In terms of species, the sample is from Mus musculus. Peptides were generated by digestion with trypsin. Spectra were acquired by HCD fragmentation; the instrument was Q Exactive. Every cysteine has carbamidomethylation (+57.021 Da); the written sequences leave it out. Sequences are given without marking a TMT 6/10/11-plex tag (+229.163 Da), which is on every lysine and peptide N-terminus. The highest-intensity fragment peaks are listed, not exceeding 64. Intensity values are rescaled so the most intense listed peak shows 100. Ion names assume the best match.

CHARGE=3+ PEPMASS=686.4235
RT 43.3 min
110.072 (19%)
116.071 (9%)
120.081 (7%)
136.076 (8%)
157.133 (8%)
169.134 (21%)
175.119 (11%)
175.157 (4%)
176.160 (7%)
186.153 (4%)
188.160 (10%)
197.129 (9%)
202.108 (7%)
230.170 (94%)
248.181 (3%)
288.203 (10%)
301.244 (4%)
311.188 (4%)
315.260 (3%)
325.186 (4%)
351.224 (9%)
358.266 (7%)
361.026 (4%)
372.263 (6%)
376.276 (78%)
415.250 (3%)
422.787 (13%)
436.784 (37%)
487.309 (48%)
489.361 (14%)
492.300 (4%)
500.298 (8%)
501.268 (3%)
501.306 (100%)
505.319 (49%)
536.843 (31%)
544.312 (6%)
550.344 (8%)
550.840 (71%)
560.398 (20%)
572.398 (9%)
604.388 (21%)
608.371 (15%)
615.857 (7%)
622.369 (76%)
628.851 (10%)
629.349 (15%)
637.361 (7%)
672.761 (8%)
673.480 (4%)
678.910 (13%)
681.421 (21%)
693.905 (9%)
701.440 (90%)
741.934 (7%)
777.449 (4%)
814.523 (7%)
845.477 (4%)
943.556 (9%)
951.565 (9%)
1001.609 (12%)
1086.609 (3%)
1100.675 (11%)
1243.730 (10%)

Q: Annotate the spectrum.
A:
| m/z | ion |
|---|---|
| 376.28 | y1 +K |
| 505.32 | y2 +E |
| 604.39 | y3 +V |
| 701.44 | y4 +P |
| 351.22 | y4++ |
| 814.52 | y5 +L |
| 372.26 | b3++ +GKV |
| 436.78 | b4++ +E |
| 1001.61 | b5 +E |
| 501.31 | b5++ |
| 1100.68 | b6 +V |
| 550.84 | b6++ |
| 1243.73 | b7 +E(me) |
| 622.37 | b7++ |
| 678.91 | b8++ +L |
| 358.27 | y1-H2O |
| 487.31 | y2-H2O |
| 492.30 | b5-H2O++ |
| 169.13 | int. PV-CO |
| 197.13 | int. PV |
| 230.17 | whole tag |

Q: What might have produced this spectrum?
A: GKVEEVE(me)LPVEK
Confidence in the match: highly likely
Also possible: -

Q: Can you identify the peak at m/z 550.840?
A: At m/z 550.840: b6++, corresponding to the first 6 residues (GKVEEV), charge 2+.

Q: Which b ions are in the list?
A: b3, b4, b5, b6, b7 and b8.